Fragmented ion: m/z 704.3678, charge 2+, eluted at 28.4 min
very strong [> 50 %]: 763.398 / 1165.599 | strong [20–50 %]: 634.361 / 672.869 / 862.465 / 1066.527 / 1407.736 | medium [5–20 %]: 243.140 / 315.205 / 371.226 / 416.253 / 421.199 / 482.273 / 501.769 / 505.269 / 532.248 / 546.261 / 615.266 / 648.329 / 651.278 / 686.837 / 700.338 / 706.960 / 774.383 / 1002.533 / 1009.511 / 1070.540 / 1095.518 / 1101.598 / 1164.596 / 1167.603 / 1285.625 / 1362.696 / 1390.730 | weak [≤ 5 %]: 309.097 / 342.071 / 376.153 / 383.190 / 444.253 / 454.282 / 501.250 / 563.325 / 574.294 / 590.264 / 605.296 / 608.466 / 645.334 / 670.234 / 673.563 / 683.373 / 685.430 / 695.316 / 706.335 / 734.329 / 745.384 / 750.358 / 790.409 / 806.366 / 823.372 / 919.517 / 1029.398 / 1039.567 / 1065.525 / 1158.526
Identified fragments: 315.205: y3 +APK, 416.253: y4 +T, 563.325: y5 +F, 634.361: y6 +A, 763.398: y7 +E, 862.465: y8 +V, 1009.511: y9 +M(+15.99), 1066.527: y10 +G, 1165.599: y11 +V, 243.140: b2 +LE, 546.261: b5 +VGM(+15.99), 645.334: b6 +V, 774.383: b7 +E, 745.384: y7-H2O, 1002.533: y10-CH4SO, 1101.598: y11-CH4SO, 574.294: y11-H2O++, 1407.736: prec, 376.153: internal-M(+15.99)VE
Peptide matches: {"LEVGM(+15.99)VEAFTAPK": "secure"}
Mods: oxidation on M5 | Calculated monoisotopic mass: 1406.7116 Da | Intensity explained: 60%

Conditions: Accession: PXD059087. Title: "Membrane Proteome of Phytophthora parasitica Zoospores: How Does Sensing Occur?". Species sampled: Phytophthora nicotianae. Recorded for this sample: material: zoospore flagella membrane fraction; time: zoospore stage; medium: V8 liquid medium, then 2% water agar for 7 days, zoospores released in water; extract: membrane-enriched (Mem-PER), SDS-PAGE gel band in-gel tryptic digest. Proteins were digested with trypsin. Analysis was carried out on timsTOF Pro.